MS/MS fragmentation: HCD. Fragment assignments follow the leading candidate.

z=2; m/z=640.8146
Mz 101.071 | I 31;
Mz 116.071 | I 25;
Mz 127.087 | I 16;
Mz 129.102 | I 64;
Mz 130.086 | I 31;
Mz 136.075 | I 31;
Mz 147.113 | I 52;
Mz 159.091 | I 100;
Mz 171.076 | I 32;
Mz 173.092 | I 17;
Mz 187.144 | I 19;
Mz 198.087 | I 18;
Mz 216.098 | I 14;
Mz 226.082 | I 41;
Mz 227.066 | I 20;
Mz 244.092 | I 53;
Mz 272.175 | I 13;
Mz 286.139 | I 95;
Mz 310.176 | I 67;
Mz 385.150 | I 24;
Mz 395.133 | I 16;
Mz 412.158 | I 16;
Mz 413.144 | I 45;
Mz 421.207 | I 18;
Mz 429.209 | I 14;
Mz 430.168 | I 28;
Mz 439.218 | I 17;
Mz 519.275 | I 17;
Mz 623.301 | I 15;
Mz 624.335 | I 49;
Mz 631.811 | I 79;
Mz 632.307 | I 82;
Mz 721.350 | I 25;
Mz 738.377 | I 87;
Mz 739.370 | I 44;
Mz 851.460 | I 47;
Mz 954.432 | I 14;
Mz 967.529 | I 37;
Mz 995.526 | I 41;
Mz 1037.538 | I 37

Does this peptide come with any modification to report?
No, nothing to report.

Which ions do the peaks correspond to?
101.071 a1
129.102 y1-18
130.086 y1-17
136.075 imm Y
147.113 y1
159.091 imm W
216.098 a2
226.082 b2-18
227.066 b2-17
244.092 b2
310.176 y2
412.158 b3-18
413.144 b3-17
421.207 y3-18
429.209 internal NGKE
430.168 b3
439.218 y3
519.275 y8(2+)
624.335 y5
631.811 prec-18(2+)
632.307 prec-17(2+)
721.350 y6-17
738.377 y6
851.460 y7
954.432 b8-17
1037.538 y8

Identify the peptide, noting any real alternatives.
QDWLNGKEYK
Chance of being right: 0.99

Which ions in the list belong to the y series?
y1, y2, y3, y5, y6, y7 and y8.

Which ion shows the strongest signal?
Peak at m/z 159.091, assigned imm W: the immonium ion of tryptophan.

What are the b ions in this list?
b2 and b3.